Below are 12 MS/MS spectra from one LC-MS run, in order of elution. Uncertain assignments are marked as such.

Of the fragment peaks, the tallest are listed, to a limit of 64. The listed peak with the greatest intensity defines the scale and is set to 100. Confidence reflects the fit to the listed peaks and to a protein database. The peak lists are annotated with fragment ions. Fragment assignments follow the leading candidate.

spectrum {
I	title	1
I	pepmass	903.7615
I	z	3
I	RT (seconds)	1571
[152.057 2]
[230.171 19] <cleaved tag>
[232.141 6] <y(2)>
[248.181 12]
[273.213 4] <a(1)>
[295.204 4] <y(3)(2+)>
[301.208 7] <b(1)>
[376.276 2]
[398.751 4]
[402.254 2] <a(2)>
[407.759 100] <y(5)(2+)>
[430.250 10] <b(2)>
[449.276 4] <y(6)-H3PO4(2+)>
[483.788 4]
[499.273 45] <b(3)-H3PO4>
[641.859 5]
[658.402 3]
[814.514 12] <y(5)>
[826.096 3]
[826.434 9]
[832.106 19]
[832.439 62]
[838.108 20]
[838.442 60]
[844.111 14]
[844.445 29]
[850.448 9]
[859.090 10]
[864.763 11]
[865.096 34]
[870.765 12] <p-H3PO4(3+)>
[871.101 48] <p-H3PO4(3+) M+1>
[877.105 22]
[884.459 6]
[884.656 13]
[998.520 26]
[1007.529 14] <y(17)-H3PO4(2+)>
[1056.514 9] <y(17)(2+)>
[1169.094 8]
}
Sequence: (+229.16)-AES(+79.97)PESSAIESTQST(+79.97)PQK(+229.16)GR as its M+1 isotope (60%) / (+229.16)-AES(+79.97)PESSAIESTQS(+79.97)TPQK(+229.16)GR as its M+1 isotope (5%) / (+229.16)-AES(+79.97)PESSAIES(+79.97)TQSTPQK(+229.16)GR as its M+1 isotope (5%)

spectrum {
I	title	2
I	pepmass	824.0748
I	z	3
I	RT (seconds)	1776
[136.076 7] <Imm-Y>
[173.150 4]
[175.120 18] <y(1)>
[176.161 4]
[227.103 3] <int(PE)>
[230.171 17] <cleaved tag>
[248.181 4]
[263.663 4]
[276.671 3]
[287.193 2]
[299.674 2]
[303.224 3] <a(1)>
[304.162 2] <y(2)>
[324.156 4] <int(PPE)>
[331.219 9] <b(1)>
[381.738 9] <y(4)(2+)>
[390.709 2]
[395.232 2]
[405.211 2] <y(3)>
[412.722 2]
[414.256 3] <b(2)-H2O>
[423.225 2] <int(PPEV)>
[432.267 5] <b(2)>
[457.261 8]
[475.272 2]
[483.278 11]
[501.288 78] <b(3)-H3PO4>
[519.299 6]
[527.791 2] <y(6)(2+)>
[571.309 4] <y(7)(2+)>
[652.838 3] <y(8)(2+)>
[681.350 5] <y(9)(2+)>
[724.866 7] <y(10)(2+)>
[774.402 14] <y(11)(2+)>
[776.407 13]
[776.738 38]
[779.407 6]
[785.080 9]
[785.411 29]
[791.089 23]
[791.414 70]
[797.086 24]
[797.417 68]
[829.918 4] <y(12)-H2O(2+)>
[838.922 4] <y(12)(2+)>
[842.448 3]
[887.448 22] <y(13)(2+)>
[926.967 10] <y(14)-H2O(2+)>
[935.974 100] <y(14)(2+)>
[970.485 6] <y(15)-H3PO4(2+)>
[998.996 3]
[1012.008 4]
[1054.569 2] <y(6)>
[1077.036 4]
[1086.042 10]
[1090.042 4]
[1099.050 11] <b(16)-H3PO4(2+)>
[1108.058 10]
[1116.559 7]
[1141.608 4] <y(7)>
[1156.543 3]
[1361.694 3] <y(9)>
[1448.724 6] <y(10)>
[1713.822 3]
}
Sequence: (+229.16)-TTS(+79.97)PPEVSGYSYEK(+229.16)TER as its M+1 isotope (99%)
Formula: C99[13C]8H168N23[15N]2O39P

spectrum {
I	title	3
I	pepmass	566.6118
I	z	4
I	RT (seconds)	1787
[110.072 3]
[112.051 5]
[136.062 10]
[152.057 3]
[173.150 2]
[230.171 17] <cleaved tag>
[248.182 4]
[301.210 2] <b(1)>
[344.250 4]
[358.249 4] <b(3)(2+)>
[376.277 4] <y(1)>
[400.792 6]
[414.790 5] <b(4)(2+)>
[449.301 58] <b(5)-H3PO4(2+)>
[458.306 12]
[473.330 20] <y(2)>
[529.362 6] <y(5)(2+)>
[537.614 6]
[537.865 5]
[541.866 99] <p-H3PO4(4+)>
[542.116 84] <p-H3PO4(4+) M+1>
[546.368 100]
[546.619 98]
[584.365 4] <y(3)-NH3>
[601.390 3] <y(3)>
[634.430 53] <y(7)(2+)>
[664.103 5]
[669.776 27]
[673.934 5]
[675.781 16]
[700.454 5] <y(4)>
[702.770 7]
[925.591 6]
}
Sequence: (+229.16)-AGK(+229.16)LS(+79.97)PLK(+229.16)VQPK(+229.16) as its M+1 isotope (99%)
Formula: C90[13C]16H185N20[15N]4O26P

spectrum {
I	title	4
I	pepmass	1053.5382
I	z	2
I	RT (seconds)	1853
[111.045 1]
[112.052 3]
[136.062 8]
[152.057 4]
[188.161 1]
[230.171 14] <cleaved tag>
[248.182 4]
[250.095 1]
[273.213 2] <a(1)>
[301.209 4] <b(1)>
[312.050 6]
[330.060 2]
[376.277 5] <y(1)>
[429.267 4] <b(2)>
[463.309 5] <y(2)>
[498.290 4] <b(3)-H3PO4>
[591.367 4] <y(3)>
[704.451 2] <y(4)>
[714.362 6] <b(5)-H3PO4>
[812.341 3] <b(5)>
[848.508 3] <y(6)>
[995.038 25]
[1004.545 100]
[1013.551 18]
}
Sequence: (+229.16)-AQS(+79.97)TDSLGTSGSLQSK(+229.16) as its M+1 isotope (95%)
Formula: C78[13C]8H148N21[15N]2O35P

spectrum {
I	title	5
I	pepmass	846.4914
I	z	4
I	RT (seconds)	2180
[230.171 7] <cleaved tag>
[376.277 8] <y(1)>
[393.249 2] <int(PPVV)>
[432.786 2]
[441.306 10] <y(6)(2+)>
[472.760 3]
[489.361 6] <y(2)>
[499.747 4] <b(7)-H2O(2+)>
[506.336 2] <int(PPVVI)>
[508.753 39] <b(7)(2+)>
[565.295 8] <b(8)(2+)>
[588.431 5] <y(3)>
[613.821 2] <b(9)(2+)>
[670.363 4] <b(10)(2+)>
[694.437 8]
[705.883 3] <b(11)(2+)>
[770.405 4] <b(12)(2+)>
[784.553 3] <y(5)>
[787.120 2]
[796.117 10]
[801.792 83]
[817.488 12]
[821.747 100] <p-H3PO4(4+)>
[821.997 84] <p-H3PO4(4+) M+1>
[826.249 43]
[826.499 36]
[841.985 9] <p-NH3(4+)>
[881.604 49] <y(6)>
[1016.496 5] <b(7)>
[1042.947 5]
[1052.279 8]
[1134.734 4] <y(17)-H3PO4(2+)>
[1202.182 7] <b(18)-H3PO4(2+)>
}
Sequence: (+229.16)-SNGREQDLPLAEAVRPK(+229.16)T(+79.97)PPVVIK(+229.16) as its M+1 isotope (90%)
Formula: C139[13C]12H257N37[15N]3O44P

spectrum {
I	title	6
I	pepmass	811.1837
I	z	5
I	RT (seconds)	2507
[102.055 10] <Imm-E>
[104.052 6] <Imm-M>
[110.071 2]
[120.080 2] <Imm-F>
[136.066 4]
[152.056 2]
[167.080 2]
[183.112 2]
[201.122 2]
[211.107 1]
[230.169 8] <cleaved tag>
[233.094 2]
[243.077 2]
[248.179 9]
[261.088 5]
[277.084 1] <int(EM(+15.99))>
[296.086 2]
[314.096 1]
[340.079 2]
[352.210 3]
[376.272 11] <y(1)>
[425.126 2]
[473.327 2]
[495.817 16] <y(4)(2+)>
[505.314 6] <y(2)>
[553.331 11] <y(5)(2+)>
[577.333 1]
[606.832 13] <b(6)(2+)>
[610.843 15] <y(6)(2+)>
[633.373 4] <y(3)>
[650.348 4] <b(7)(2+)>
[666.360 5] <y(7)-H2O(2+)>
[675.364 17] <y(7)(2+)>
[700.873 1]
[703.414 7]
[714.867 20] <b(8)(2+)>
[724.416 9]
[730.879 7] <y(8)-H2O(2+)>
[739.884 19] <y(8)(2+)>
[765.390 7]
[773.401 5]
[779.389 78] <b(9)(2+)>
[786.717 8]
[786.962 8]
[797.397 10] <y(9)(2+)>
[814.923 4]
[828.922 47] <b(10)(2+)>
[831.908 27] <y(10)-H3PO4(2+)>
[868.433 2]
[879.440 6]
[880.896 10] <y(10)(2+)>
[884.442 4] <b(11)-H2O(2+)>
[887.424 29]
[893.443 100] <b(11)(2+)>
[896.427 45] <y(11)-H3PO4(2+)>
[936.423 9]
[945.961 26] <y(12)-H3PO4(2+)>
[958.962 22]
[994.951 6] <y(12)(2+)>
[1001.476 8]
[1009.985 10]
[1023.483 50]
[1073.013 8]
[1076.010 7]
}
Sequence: (+229.16)-YEK(+229.16)FGESEEVEM(+15.99)EVES(+79.97)DEEDDK(+229.16)QEK(+229.16) as its M+2 isotope (99%)
Formula: C158[13C]16H270N33[15N]4O68PS

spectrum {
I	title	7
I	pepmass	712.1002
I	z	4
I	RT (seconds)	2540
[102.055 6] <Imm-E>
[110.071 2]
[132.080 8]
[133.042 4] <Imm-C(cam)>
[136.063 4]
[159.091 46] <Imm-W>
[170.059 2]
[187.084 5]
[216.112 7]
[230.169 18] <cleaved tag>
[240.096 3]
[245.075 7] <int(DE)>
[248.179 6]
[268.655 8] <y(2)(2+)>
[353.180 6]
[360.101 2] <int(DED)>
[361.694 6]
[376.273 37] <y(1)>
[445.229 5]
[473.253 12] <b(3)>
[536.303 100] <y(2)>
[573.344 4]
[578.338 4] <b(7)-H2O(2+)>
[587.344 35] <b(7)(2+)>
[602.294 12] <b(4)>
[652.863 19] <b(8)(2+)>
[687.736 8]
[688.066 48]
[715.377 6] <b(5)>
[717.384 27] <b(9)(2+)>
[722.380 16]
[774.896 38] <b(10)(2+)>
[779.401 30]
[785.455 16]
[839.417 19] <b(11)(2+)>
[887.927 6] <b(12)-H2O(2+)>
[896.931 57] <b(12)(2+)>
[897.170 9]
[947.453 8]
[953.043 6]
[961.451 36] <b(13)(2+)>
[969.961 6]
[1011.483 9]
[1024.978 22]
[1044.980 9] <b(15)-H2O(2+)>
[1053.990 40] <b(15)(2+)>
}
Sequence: (+229.16)-AGDELTK(+229.16)MEDEDEQGW(+15.99)C(+57.02)K(+229.16) as its M+1 isotope (45%) / (+229.16)-AGDELTK(+229.16)M(+15.99)EDEDEQGWC(+57.02)K(+229.16) as its M+1 isotope (45%)

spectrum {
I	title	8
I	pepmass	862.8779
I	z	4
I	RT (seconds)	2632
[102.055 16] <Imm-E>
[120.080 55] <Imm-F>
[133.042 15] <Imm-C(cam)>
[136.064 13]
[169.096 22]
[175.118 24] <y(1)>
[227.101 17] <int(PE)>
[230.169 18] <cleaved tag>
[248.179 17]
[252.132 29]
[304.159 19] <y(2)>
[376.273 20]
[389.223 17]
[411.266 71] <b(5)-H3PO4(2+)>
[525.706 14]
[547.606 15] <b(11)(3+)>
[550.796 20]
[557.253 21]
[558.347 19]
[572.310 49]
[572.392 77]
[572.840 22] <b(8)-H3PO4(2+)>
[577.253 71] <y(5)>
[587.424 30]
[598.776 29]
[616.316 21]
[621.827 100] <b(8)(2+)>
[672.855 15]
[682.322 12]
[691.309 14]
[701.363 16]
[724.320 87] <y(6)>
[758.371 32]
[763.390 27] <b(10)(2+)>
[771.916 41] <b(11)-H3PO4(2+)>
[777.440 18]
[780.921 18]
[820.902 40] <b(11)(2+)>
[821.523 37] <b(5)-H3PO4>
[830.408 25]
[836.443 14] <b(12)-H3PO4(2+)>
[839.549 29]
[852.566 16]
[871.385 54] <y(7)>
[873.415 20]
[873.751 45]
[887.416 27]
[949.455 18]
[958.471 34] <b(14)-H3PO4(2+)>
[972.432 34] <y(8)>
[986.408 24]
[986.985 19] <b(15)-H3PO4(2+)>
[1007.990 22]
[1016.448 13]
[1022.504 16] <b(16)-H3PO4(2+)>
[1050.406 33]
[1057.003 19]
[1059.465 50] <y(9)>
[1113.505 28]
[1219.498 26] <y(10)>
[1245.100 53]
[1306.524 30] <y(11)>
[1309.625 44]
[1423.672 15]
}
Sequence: (+229.16)-LRRPS(+79.97)PPEPWDEEDGASC(+57.02)STFFGSEER as its M+1 isotope (99%)
Formula: C142[13C]4H217N39[15N]O53PS

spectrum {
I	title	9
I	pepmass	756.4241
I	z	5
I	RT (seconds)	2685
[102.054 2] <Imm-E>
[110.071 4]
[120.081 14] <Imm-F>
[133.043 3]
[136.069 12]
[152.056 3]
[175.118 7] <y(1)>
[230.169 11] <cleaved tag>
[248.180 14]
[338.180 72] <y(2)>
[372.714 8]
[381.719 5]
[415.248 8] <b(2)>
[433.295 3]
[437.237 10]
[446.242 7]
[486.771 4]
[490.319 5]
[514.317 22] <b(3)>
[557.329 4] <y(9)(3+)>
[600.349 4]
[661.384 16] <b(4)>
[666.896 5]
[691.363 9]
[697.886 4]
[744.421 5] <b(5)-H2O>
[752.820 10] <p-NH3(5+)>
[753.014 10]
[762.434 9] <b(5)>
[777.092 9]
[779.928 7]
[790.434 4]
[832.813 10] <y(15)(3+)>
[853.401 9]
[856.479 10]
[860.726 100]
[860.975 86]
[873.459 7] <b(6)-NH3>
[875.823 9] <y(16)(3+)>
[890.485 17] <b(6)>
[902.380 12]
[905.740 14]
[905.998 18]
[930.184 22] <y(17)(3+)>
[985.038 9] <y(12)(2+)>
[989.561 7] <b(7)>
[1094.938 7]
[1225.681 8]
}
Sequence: (+229.16)-NAVFTQVYEGLK(+229.16)PSDK(+229.16)YEK(+229.16)PLDYR as its M+1 isotope (98%)
Formula: C163[13C]16H278N36[15N]4O48

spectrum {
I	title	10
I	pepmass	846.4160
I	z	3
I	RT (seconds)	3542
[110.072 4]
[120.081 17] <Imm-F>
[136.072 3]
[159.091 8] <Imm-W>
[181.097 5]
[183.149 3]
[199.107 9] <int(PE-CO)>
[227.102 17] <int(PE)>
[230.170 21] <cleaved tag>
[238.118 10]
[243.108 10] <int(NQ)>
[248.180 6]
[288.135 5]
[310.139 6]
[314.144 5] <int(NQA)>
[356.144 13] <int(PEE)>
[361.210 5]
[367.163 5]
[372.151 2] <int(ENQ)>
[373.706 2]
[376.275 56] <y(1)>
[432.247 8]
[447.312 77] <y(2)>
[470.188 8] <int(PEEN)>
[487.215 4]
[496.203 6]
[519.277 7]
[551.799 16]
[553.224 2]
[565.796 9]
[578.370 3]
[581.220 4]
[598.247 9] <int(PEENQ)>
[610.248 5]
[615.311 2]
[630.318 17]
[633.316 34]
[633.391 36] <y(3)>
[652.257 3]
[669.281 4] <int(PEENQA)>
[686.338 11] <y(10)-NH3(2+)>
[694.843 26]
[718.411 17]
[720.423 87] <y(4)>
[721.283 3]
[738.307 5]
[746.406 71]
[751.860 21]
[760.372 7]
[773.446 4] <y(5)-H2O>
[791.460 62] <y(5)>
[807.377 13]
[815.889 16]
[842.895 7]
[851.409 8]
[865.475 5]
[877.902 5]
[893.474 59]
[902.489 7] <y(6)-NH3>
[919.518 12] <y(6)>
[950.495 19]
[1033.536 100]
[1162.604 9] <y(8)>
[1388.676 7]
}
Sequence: (+229.16)-M(+15.99)ASNIFGT(+79.97)PEENQASWAK(+229.16) as its M+2 isotope (60%) / (+229.16)-MAS(+79.97)NIFGTP(+15.99)EENQASWAK(+229.16) as its M+2 isotope (15%) / (+229.16)-M(+15.99)AS(+79.97)NIFGTPEENQASWAK(+229.16) as its M+2 isotope (10%)

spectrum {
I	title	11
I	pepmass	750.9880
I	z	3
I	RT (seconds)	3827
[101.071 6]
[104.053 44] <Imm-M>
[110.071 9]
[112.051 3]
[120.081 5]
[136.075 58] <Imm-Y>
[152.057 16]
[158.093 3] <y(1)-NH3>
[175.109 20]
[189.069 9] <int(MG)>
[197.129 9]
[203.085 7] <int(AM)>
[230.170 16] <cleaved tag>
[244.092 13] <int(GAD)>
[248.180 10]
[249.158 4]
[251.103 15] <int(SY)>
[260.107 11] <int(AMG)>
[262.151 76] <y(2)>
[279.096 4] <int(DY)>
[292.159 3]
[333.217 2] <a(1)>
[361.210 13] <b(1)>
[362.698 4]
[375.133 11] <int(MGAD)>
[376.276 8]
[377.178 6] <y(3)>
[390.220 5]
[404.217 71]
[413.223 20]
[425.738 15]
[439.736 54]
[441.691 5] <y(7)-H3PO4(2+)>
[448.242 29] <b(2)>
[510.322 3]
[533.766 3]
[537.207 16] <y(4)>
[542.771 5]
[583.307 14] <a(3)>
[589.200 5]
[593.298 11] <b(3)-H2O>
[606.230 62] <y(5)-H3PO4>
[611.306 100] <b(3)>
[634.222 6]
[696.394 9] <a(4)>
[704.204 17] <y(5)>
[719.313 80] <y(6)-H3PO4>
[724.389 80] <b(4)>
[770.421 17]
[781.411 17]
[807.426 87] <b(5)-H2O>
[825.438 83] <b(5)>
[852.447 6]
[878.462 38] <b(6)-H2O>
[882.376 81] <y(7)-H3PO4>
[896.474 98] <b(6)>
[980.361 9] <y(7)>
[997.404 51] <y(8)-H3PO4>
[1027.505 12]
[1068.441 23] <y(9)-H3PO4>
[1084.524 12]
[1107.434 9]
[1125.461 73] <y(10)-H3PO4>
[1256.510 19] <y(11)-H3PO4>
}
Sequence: (+229.16)-MSYLTAMGADYLS(+79.97)C(+57.02)DSR as its M+1 isotope (99%)
Formula: C88[13C]4H146N22[15N]O34PS3

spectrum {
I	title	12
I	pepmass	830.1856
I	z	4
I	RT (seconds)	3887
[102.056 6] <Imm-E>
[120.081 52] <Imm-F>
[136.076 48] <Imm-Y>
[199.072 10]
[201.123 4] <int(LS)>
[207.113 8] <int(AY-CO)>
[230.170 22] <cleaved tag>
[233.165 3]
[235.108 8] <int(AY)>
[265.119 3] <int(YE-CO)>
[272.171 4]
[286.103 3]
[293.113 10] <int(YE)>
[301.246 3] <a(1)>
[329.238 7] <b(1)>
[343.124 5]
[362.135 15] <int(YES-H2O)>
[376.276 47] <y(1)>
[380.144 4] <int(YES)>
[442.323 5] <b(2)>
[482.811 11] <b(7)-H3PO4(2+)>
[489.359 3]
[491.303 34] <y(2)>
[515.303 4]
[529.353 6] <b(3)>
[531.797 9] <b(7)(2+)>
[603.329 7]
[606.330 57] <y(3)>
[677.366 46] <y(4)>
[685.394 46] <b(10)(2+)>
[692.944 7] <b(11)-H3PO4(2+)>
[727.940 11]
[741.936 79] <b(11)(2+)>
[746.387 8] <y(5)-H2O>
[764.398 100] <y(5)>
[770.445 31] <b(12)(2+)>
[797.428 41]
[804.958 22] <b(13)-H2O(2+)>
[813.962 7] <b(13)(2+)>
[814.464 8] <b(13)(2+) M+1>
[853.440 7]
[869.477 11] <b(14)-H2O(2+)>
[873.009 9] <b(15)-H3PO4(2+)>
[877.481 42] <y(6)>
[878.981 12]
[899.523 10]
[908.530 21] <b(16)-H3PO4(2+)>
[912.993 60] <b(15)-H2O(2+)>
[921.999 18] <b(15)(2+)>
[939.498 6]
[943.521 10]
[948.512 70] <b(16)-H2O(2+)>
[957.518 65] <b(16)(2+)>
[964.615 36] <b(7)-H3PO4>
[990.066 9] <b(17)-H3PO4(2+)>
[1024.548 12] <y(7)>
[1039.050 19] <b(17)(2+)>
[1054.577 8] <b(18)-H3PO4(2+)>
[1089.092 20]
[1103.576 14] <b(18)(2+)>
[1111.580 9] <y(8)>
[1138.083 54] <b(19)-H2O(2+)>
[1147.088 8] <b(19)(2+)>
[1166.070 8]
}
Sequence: (+229.16)-VLSPLRS(+79.97)PPLIGSESAYESFLSADDK(+229.16) as its M+1 isotope (70%) / (+229.16)-VLS(+79.97)PLRSPPLIGSESAYESFLSADDK(+229.16) as its M+1 isotope (25%)

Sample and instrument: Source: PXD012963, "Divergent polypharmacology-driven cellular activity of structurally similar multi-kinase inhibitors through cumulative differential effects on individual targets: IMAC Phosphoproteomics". Sampled organism(s): Homo sapiens. Sample conditions: strain: NCI-H1155; material: cells; health: lung cancer cell line; dose: 1 µM; time: 3 h; extract: IMAC phosphopeptide enrichment; tmt channels: DMSO vehicle, foretinib, cabozantinib (duplicates each). Proteins were digested with trypsin. MS instrument: Q Exactive.